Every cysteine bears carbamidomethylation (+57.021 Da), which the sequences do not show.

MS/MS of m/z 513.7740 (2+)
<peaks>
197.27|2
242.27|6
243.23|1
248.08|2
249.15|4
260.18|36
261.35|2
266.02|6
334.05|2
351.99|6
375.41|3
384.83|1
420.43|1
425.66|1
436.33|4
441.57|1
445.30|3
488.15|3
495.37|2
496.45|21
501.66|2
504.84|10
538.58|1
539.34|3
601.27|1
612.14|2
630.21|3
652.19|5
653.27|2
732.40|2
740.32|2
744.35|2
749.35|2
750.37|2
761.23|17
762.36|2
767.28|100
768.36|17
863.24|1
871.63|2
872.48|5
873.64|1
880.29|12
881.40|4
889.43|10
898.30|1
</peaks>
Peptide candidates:
1) HQCIIDLK - confident, 99%
Modifications: only the fixed ones
Formula: C44H75N13O13S
Precursor error: +0.6 ppm
Share of listed intensity explained: 77%
Bonds covered: 6 of 7
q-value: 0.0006
From protein: Os02g0198600 protein (Os02g0198600, Q6H734)
Location: 292-299
Measured neutral mass: 1025.533 Da
Fragment ions:
b2-17: 249.15
y2: 260.18
b2: 266.02
y7(2+): 445.30
y4: 488.15
precursor-18(2+): 504.84
b4: 539.34
b5: 652.19
b5 13C: 653.27
b6-18: 749.35
b6-17: 750.37
y6: 761.23
y6 13C: 762.36
b6: 767.28
b6 13C: 768.36
y7-17: 872.48
y7-17 13C: 873.64
b7: 880.29
b7 13C: 881.40
y7: 889.43

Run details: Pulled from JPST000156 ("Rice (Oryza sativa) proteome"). The biological material was derived from Oryza sativa. Recorded for this sample: material: undifferentiated cultured cells; extract: tryptic digest; fraction: IEF fraction 4. Peptides were produced with trypsin as the protease. Recorded on LTQ Orbitrap. Expect fragment mass errors of up to 0.5 m/z.